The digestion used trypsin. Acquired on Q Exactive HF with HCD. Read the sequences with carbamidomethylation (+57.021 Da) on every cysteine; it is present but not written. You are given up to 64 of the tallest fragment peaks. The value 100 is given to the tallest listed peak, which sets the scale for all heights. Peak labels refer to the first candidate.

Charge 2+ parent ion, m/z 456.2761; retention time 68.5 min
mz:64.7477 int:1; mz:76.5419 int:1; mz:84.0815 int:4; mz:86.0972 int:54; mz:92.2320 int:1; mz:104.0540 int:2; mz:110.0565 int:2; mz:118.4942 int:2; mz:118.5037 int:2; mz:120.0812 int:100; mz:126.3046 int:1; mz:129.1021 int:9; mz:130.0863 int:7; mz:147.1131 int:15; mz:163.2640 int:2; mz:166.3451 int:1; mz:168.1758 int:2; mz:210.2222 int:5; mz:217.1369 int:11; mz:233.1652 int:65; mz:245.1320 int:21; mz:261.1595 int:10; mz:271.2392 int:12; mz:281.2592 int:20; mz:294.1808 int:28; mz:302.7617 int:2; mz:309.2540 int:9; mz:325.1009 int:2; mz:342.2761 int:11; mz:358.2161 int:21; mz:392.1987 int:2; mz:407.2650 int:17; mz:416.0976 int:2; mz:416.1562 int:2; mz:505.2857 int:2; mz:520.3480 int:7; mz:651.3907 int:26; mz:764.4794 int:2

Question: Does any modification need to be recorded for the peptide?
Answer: No, none.

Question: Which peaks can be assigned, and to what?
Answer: 84.0815 is imm. K-17; 86.0972 is imm. L/I; 104.0540 is imm. M; 120.0812 is imm. F; 129.1021 is y1-18; 130.0863 is y1-17; 147.1131 is y1; 217.1369 is internal IM-28; 233.1652 is a2; 245.1320 is internal IM; 261.1595 is b2; 294.1808 is y2; 358.2161 is internal IML; 392.1987 is b3; 407.2650 is y3; 505.2857 is b4; 520.3480 is y4; 651.3907 is y5; 764.4794 is y6

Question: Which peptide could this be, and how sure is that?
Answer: FIMLLFK
Confidence in the match: near certain, 99%

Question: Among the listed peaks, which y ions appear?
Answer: y1, y2, y3, y4, y5 and y6.